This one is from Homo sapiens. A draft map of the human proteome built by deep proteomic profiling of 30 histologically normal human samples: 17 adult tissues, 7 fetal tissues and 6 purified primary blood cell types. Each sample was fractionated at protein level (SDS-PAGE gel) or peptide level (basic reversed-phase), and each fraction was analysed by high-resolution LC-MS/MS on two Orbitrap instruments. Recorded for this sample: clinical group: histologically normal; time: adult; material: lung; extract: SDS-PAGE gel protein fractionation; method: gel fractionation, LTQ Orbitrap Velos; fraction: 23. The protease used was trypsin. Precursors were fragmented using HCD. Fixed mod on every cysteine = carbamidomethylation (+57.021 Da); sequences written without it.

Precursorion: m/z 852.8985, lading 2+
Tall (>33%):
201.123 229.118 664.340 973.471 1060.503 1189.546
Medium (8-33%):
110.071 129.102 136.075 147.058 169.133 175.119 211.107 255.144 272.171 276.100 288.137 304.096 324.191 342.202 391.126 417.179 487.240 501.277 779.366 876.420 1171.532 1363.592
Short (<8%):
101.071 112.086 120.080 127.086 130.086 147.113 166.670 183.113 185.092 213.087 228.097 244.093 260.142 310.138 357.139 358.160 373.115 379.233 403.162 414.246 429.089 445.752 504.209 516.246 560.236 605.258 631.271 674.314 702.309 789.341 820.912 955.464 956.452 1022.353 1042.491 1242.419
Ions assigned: R-NH3 immonium at 112.086, Y immonium at 136.075, y1+ at 175.119, internal SP at 185.092, internal PD at 213.087, y2-NH3+ at 255.144, y2+ at 272.171, internal PPD at 310.138, y4+ at 414.246, y9++ at 487.240, y5+ at 501.277, b4+ at 516.246, internal PPDYS at 560.236, internal PDYSAA at 605.258, internal PPDYSA at 631.271, y6+ at 664.340, y7+ at 779.366, y8+ at 876.420, y9-H2O+ at 955.464, y9-NH3+ at 956.452, y9+ at 973.471, y10-H2O+ at 1042.491, y10+ at 1060.503, y11-H2O+ at 1171.532, y11+ at 1189.546
Potential peptides:
1. (+43.01)-EVLMESPPDYSAAPR	99%
Mods: carbamylation on the N-terminus | Formula: C73H113N19O26S | Calculated monoisotopic mass: 1703.7825 Da | Matched intensity: 53% | Taxon: Homo sapiens | Residues whose order the peaks leave open: E1-M4